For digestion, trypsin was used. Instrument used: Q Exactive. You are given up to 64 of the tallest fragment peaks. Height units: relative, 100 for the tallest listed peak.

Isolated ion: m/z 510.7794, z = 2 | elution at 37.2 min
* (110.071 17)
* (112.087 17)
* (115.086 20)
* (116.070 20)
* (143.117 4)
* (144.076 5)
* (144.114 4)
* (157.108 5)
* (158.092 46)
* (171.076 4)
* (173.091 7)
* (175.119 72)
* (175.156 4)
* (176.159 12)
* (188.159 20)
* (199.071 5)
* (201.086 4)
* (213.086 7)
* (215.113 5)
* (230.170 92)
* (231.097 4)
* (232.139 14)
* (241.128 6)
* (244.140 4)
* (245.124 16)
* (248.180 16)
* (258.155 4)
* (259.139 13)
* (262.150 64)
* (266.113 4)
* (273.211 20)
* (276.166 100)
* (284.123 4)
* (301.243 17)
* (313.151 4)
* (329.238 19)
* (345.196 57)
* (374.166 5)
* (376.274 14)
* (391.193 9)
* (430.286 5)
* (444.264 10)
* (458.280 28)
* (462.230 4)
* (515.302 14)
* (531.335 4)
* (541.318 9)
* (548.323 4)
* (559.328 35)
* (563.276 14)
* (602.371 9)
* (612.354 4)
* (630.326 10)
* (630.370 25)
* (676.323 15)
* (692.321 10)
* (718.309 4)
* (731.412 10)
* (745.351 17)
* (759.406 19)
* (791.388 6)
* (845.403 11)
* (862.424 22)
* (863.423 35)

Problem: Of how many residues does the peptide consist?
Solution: Length: 7 residues.

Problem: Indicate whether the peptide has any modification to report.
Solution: Yes. Present: a TMT 6/10/11-plex tag on the N-terminus.

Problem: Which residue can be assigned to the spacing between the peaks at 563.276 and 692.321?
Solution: Subtraction gives 129.045, which matches the residue mass of glutamate (E) (129.043).

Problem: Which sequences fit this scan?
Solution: (tmt)-VETAESR
Confidence in the match: 99%

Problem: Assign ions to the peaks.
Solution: 175.119 [y1] | 262.150 [y2] | 391.193 [y3] | 462.230 [y4] | 563.276 [y5] | 692.321 [y6] | 329.238 [b1] | 458.280 [b2] | 559.328 [b3] | 630.370 [b4] | 759.406 [b5] | 157.108 [y1-H2O] | 158.092 [y1-NH3] | 244.140 [y2-H2O] | 245.124 [y2-NH3] | 374.166 [y3-NH3] | 541.318 [b3-H2O] | 612.354 [b4-H2O] | 301.243 [a1] | 430.286 [a2] | 531.335 [a3] | 602.371 [a4] | 731.412 [a5] | 112.087 [immonium R-NH3] | 230.170 [cleaved tag]

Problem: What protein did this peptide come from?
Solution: E3 ubiquitin-protein ligase BRE1A (RNF20, Q5VTR2), residues 257 to 263.

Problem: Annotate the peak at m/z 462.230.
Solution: m/z 462.230 is assigned as y4, that is, the last 4 residues (AESR), charge 1+.

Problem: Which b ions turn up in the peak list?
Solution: b1, b2, b3, b4 and b5.

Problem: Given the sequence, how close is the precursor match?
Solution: That is an error of -0.8 ppm, since the calculated m/z is 510.7798.